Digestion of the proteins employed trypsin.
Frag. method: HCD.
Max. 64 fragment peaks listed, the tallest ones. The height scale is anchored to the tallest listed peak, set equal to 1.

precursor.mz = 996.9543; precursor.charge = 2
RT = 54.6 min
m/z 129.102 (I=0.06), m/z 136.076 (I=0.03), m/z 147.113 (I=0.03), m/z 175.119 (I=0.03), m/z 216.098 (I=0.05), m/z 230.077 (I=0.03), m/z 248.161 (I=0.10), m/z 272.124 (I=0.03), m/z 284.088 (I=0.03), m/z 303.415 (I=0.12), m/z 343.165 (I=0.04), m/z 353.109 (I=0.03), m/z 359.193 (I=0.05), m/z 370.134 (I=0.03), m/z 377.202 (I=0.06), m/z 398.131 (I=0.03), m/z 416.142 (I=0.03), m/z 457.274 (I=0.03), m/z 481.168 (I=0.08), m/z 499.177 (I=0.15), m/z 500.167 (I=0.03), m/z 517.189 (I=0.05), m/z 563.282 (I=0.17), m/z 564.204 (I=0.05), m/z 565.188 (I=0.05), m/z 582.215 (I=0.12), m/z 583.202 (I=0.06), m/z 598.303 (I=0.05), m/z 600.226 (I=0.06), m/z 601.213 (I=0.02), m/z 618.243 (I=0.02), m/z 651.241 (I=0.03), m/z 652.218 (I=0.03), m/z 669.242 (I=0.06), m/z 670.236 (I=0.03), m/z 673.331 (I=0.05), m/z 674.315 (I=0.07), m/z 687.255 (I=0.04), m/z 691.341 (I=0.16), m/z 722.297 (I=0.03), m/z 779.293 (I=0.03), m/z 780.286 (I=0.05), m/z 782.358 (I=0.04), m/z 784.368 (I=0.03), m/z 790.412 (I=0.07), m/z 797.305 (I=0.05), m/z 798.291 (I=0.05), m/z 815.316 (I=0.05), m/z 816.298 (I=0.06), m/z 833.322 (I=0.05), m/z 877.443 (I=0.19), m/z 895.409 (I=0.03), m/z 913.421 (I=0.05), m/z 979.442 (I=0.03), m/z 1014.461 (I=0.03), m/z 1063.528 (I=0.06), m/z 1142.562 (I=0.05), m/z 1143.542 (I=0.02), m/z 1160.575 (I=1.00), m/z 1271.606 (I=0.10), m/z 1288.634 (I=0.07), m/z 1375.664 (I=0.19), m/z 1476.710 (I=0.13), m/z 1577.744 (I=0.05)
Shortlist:
#1 EGDNTTSQPWSVQWETK, 0.99
Mods: none
Theoretical neutral mass: 1991.8861 Da
Error: +4.0 ppm
Share of listed intensity explained: 73%
Bonds covered: 13 of 16
Precursor neutral mass: 1991.894 Da
Order not shown by the fragments: E1-N4
Matched peaks: 129.102: y1-18 | 147.113: y1 | 216.098: int NT | 230.077: int DN | 248.161: y2 | 284.088: b3-18 | 359.193: y3-18 | 377.202: y3 | 398.131: b4-18 | 416.142: b4 | 499.177: b5-18 | 500.167: b5-17 | 517.189: b5 | 563.282: y4 | 598.303: int PWSVQ | 600.226: b6-18 | 601.213: b6-17 | 618.243: b6 | 673.331: y5-18 | 674.315: y5-17 | 687.255: b7-18 | 691.341: y5 | 790.412: y6 | 815.316: b8-18 | 816.298: b8-17 | 833.322: b8 | 877.443: y7 | 895.409: y15-17(2+) | 1063.528: y8 | 1142.562: y9-18 | 1143.542: y9-17 | 1160.575: y9 | 1271.606: y10-17 | 1288.634: y10 | 1375.664: y11 | 1476.710: y12